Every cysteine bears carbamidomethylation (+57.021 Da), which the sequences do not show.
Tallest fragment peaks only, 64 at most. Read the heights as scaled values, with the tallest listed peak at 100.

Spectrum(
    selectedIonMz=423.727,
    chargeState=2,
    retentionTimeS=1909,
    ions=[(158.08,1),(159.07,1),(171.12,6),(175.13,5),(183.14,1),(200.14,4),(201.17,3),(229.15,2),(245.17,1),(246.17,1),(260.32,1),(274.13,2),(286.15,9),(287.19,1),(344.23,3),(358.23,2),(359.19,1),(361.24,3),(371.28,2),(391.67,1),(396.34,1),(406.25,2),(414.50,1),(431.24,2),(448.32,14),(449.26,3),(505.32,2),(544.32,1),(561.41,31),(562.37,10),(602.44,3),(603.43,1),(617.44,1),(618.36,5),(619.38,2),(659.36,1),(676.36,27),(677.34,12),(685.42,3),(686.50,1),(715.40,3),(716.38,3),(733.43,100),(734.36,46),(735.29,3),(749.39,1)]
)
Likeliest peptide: LGDLSWR (confidence 0.50); IGDLSWR (confidence 0.50)
Measured neutral mass: 845.439 Da
Peak assignments for the first candidate:
171.12 b2
175.13 y1
286.15 b3
344.23 y2-NH3
361.24 y2
371.28 a4
431.24 y3-NH3
448.32 y3
449.26 y3 isotope
561.41 y4
562.37 y4 isotope
676.36 y5
677.34 y5 isotope
715.40 y6-H2O
716.38 y6-NH3
733.43 y6
734.36 y6 isotope

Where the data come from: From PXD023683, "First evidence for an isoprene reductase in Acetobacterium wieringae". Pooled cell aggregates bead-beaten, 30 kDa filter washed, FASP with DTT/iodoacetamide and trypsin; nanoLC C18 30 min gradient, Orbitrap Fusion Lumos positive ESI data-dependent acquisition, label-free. Experimental condition: organism: enrichment culture (Acetobacterium wieringae and Comamonas sp.); material: cells; medium: H2/bicarbonate minimal medium; treatment: isoprene; time: 10 days. Digestion of the proteins employed trypsin. The instrument in this experiment was Orbitrap Fusion Lumos; ions were fragmented by HCD. Fragment tolerance: 0.5 m/z.